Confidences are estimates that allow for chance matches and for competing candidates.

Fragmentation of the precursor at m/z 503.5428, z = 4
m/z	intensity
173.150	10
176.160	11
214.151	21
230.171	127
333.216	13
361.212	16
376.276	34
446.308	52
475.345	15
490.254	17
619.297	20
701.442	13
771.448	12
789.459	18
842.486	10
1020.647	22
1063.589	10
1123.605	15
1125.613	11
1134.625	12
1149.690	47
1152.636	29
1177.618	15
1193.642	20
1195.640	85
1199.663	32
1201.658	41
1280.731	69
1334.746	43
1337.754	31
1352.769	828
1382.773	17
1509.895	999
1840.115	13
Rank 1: [TMT6plex]-IHHATPPQAQPEVK[TMT6plex] - fairly high
Molecular formula: C85[13C]8H149N23[15N]2O24
Calculated mass: 2010.1416 Da
Mass error: +0.2 ppm
Share of listed intensity explained: 8%
Bonds covered: 4 of 13
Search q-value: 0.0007
Measured neutral mass: 2010.142 Da
Order not fixed by the main ion series: I1-T5, P6-Q10, P11-E12
Annotated peaks:
376.276 → y1
475.345 → y2
701.442 → y4
789.459 → b5
771.448 → b5-H2O
230.171 → tag ion

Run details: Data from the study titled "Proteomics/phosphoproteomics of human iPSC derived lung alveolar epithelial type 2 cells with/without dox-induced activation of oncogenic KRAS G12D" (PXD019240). Sample species: Homo sapiens. Recorded for this sample: strain: iPSC line with NKX2-1 GFP and SFTPC tdTomato reporters; material: iPSC-derived alveolar epithelial type 2 cells; genotype: doxycycline-inducible KRAS G12D in AAVS1; extract: whole proteome; tmt mix: doxycycline vs vehicle. The digest was prepared with trypsin. MS used: Q Exactive HF-X. Where isotope peaks gave a fragment's charge, it was converted to its singly charged m/z.